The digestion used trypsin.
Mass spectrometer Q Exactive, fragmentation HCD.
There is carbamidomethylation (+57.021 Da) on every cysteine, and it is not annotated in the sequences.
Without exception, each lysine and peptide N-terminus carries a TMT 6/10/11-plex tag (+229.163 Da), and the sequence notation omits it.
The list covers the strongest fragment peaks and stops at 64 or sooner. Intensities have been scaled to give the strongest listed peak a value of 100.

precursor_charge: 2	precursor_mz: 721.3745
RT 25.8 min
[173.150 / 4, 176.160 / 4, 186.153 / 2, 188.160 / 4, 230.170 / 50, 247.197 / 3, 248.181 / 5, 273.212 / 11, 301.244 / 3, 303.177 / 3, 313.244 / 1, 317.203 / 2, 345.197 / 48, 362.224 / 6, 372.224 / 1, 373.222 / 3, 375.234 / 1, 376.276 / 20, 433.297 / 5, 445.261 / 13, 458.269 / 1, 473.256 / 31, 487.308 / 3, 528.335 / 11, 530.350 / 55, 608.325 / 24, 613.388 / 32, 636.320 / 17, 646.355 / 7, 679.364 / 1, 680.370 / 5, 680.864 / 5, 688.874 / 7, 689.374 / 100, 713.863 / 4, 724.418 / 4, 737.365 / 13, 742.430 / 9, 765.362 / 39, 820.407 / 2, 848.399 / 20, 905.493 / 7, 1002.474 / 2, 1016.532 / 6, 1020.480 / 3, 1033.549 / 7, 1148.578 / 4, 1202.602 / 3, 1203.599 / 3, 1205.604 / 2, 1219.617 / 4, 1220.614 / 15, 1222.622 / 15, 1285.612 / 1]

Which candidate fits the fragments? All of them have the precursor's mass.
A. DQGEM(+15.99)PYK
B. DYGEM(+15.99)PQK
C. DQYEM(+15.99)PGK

It is C, DQYEM(+15.99)PGK.

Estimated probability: 0.99
Marked peaks:
  230.170 tag ion
  317.203 a1
  345.197 b1
  376.276 y1
  433.297 y2
  445.261 a2
  473.256 b2
  530.350 y3
  608.325 a3
  613.388 y4-CH4SO
  636.320 b3
  689.374 precursor-CH4SO 2+
  737.365 a4
  742.430 y5-CH4SO
  765.362 b4
  848.399 b5-CH4SO
  905.493 y6-CH4SO
  1002.474 b7-CH4SO
  1033.549 y7-CH4SO